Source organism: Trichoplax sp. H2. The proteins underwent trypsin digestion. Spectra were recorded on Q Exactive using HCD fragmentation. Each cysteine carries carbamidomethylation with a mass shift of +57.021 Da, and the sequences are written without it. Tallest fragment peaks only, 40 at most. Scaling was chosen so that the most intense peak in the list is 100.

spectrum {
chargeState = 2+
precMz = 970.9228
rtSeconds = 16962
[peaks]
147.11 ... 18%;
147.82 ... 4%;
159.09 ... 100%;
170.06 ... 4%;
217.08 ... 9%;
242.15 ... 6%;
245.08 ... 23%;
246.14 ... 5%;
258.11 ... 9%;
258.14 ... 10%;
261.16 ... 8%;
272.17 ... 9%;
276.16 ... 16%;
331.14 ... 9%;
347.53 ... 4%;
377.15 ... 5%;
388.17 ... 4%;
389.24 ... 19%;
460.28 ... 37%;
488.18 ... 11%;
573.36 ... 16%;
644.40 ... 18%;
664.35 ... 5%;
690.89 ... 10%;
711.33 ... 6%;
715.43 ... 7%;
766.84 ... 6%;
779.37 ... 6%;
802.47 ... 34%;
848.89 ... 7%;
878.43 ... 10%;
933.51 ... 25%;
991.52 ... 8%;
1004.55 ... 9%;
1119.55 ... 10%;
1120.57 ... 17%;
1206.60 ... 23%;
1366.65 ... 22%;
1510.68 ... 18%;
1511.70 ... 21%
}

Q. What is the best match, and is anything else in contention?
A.
1. DEWGSCSDAMSAALALEK - 99%

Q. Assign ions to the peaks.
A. y1 147.11, imm(W) 159.09, a2 217.08, b2 245.08, y2-H2O 258.14, y2 276.16, int(WGS) 331.14, y3 389.24, y4 460.28, b4 488.18, y5 573.36, y6 644.40, y7 715.43, y8 802.47, y16++ 848.89, y9 933.51, y10 1004.55, y12 1206.60, y13 1366.65, y15 1510.68